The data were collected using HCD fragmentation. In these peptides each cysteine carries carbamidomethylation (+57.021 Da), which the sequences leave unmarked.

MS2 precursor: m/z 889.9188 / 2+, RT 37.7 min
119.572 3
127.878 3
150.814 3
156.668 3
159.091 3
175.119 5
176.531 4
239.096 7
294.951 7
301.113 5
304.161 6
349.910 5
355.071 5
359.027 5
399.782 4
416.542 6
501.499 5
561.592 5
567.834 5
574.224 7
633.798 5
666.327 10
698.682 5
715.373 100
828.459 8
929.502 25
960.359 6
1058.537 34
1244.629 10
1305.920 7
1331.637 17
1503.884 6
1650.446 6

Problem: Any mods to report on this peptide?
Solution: No reportable modification.

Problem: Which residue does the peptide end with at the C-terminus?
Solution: R (arginine).

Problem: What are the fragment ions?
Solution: y1 +R (175.119); y2 +E (304.161); y6 (715.373); y7 +L (828.459); y8 +T (929.502); y9 +E (1058.537); y10 +W (1244.629); y11 +S (1331.637); y11(2+) (666.327); b4-H2O (301.113); imm. W (159.091)

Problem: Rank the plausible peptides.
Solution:
  SSSGESWETLPGKEER - very strong, 99%

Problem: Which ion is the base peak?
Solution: You are looking at y6 at m/z 715.373, which corresponds to the last 6 residues (PGKEER), charge 1+.

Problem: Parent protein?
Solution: E3 ubiquitin-protein ligase Praja-1 (PJA1, Q8NG27), residues 387 to 402.

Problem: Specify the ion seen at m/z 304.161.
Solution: The peak at m/z 304.161 is assigned to y2, which represents the last 2 residues (ER), charge 1+.

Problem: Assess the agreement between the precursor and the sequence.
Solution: The error is +6.3 ppm, given a calculated m/z of 889.9132.